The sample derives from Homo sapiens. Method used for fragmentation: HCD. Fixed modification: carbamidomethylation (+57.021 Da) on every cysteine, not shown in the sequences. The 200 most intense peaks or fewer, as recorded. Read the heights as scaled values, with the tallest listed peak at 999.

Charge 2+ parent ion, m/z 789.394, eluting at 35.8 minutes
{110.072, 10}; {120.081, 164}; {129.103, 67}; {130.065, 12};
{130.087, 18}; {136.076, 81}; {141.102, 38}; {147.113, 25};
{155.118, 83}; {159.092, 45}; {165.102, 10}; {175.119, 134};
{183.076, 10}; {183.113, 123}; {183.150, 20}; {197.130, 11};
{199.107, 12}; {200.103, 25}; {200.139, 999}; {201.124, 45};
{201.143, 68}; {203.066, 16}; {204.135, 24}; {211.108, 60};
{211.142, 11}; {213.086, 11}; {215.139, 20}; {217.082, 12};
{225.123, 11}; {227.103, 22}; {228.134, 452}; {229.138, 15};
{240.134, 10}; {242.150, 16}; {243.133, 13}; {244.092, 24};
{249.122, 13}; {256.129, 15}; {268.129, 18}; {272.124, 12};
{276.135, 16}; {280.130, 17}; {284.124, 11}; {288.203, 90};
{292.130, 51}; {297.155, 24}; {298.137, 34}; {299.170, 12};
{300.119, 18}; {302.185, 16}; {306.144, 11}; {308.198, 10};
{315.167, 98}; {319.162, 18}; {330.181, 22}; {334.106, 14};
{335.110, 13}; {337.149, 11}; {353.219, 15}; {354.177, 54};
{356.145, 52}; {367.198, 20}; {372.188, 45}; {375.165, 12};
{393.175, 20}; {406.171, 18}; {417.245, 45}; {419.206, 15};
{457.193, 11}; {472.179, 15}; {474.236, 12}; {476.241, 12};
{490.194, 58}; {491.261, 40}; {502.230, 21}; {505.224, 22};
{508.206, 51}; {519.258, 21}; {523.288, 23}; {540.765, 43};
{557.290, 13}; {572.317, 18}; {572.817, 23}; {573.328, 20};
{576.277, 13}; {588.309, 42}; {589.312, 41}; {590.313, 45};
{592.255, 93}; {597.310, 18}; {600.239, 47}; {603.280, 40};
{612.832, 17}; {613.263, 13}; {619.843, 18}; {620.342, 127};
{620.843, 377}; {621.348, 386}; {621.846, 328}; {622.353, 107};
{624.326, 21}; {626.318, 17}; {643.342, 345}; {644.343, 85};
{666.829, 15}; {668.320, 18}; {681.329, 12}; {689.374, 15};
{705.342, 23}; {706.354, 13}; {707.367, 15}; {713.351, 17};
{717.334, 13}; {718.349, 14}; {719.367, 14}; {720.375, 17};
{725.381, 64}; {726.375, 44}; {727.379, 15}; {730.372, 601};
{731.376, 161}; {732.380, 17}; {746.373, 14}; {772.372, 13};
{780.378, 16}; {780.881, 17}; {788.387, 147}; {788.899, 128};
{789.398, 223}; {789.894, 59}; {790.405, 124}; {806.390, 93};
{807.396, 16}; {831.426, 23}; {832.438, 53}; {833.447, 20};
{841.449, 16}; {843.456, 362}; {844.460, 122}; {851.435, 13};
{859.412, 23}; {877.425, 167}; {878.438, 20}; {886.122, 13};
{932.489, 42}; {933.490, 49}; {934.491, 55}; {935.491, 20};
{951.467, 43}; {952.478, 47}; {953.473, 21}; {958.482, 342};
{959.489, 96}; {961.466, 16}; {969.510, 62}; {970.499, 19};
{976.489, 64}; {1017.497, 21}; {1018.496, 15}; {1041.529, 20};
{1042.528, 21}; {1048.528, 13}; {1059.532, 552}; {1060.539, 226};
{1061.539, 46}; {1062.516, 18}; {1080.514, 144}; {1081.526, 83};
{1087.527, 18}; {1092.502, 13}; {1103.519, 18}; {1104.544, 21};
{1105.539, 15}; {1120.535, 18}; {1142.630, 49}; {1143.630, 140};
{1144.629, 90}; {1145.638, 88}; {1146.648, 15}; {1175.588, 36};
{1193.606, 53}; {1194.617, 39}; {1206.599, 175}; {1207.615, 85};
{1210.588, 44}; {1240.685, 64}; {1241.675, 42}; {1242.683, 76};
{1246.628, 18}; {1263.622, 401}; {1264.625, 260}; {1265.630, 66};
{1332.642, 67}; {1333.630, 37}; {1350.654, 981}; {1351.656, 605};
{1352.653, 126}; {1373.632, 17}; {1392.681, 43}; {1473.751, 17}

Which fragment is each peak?
y_1 +R (175.119), y_2 +L (288.203), y_3 +E (417.245), y_5 +PE (643.342), y_6 +S (730.372), y_7 +I (843.456), y_8 +D (958.482), y_9 +T (1059.532), y_10 +F (1206.599), y_11 +G (1263.622), y_12 +S (1350.654), b_2 +NI (228.134), b_3 +S (315.167), b_4 +G (372.188), b_5 +F (519.258), y_5-NH3 (626.318), y_6-NH3 (713.351), y_9-H2O (1041.529), y_12-H2O (1332.642), y_12-H2O++ (666.829), b_2-NH3 (211.108), b_3-H2O (297.155), b_3-NH3 (298.137), b_4-H2O (354.177), b_5-NH3 (502.230), b_6-NH3 (603.280), a_2 (200.139), a_5 (491.261), parent-NH3++ (780.881), parent++ (789.398), internal IS-H2O (183.113), internal PE-CO (199.107), internal IS (201.124), internal EL-CO (215.139), internal TD (217.082), internal EL-H2O (225.123), internal PE (227.103), internal EL (243.133), internal FT (249.122), internal SGF (292.130), internal GFT (306.144), internal PEE (356.145), internal SGFT (393.175), imm F (120.081), a_2 13C (201.143), b_2 13C (229.138), y_5 13C (644.343), y_6 13C (731.376), y_6 13C2 (732.380), parent++ 13C (789.894), y_7 13C (844.460), y_8 13C (959.489), y_9-H2O 13C (1042.528), y_9 13C (1060.539), y_9 13C2 (1061.539), y_11 13C (1264.625), y_11 13C2 (1265.630), y_12 13C (1351.656), y_12 13C2 (1352.653)

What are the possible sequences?
NISGFTDISPEELR (very strong, 99%)

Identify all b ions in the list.
b2, b3, b4 and b5.

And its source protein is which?
Nucleoporin NUP42 (NUP42, O15504), residues 146 to 159.

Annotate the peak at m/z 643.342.
The ion y_5 gives the peak at m/z 643.342; it corresponds to the last 5 residues (PEELR), charge 1+.

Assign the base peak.
The peak at m/z 200.139 is the ion a_2, which here means the first 2 residues (NI), charge 1+, minus CO.